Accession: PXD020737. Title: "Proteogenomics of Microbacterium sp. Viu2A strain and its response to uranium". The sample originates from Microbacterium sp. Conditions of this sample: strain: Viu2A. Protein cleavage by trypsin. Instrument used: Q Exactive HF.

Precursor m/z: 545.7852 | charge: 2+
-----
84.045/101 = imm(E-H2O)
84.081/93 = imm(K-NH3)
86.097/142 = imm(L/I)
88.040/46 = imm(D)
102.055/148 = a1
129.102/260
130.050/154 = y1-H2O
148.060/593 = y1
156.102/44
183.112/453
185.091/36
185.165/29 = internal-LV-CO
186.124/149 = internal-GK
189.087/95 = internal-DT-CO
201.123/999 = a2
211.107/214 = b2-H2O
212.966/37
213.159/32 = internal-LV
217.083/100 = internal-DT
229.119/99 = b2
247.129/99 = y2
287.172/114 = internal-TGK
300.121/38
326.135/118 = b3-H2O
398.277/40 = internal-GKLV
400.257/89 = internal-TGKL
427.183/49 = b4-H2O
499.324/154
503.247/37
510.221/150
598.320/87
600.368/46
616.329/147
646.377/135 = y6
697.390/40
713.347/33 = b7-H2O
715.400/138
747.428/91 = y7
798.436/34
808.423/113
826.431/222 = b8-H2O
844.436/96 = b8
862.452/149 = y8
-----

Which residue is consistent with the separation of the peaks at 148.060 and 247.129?
A residue mass of 99.068, that of valine (V), matches the observed gap of 99.069.

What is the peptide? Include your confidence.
{"EVDTTGKLVE": 0.99}

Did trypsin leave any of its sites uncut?
Missed after K7; count 1.

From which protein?
L-aspartate oxidase (MLI01_29640, A0A4Y4BB79, Microbacterium maritypicum), residues 567 to 576; the same sequence is also encoded elsewhere (other genes: 1).

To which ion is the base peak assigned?
m/z 201.123 corresponds to a2, i.e. the first 2 residues (EV), charge 1+, minus CO.